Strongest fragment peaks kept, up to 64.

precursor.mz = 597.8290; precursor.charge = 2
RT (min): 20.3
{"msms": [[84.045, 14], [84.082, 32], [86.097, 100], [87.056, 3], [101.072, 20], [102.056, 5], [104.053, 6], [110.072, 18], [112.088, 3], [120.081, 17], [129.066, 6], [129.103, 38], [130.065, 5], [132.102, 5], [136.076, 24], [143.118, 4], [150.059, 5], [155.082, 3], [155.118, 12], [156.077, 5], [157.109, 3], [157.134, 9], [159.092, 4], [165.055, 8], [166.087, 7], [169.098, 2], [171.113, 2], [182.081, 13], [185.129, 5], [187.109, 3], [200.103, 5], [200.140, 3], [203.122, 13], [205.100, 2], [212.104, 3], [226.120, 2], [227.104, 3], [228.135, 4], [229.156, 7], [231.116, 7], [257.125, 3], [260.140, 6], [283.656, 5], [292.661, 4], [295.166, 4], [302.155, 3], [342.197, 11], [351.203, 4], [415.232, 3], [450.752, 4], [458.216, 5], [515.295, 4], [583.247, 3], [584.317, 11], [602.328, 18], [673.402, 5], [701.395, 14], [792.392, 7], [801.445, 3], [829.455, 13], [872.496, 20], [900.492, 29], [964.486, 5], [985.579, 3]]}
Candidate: RGSITSVQAIY, 0.99
PTMs: none | Molecular formula: C52H87N15O17 | Monoisotopic mass: 1193.6404 Da | Matched intensity: 57% | Bonds covered: 6 of 10 | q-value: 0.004 | Source protein: ATP synthase subunit beta (atpD, A0A0K2G7Z8) | Measured neutral mass: 1193.643 Da | Peptide ends: one end was not made by the enzyme | Residues the ladder does not order: R1-T5
Peak labels: immonium Q-17 = 84.045 | immonium L/I = 86.097 | immonium Q = 101.072 | immonium R-17 = 112.088 | immonium Y = 136.076 | AI-28 internal = 157.134 | SV-18 internal = 169.098 | y1 = 182.081 | AI internal = 185.129 | SV internal = 187.109 | QA internal = 200.103 | VQ-28 internal = 200.140 | VQ internal = 228.135 | b6-18(2+) = 292.661 | y2 = 295.166 | b7-18(2+) = 342.197 | b7(2+) = 351.203 | b8(2+) = 415.232 | b9(2+) = 450.752 | b5 = 515.295 | b6-18 = 584.317 | b6 = 602.328 | a7 = 673.402 | b7 = 701.395 | b8 = 829.455 | a9 = 872.496 | b9 = 900.492

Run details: Species sampled: Nitrospira moscoviensis. Conditions of this sample: strain: M-1; genome: NZ_CP011801.1; material: cells; medium: NOB mineral salts medium with nitrite; setting: membrane bioreactor, steady state; extract: membrane protein fraction (DDM solubilised). Digested with chymotrypsin. The measurements were made on Q Exactive.